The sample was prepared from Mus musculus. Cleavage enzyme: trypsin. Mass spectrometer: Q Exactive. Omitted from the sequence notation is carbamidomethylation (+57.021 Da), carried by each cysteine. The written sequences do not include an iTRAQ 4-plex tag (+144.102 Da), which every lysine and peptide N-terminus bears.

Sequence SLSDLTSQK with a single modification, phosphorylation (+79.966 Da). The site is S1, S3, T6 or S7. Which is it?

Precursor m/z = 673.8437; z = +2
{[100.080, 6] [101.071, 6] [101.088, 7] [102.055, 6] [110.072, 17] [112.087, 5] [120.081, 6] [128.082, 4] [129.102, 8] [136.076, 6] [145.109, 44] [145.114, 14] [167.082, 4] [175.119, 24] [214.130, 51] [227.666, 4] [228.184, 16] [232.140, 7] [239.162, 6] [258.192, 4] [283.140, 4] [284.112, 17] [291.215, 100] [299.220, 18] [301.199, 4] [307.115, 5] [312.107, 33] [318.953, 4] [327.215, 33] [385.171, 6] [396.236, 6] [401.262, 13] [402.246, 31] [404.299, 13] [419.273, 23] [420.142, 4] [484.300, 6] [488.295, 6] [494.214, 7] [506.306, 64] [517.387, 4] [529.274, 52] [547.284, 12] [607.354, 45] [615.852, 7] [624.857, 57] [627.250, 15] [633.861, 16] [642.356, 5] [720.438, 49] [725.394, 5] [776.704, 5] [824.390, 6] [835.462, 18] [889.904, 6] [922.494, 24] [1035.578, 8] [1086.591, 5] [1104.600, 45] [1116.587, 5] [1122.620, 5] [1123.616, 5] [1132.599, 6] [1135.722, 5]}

The site is S1, and the peptide is written S[Phospho]LSDLTSQK. b1 at 312.107, y7 at 922.494 and y8 at 1035.578 can be explained by S1 but not by S3. Evidence: b1 at 312.107, y4 at 607.354 and y5 at 720.438. Fits S1. Does not fit T6. Checked against y3 at 506.306, y4 at 607.354 and y5 at 720.438: S1 fits, no fit for S7.

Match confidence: very strong, 99%
Identified fragments:
ion	m/z
y1	291.215
y2	419.273
y3	506.306
y4	607.354
y5	720.438
y6	835.462
y7	922.494
y8	1035.578
b1	312.107
b4	627.250
y2-H2O	401.262
y2-NH3	402.246
y3-H2O	488.295
b2-H3PO4	327.215
b3-H2O	494.214
b4-H3PO4	529.274
b5-H3PO4	642.356
a1	284.112
precursor-H3PO4^2	624.857
imm Q	101.071
cleaved tag	145.109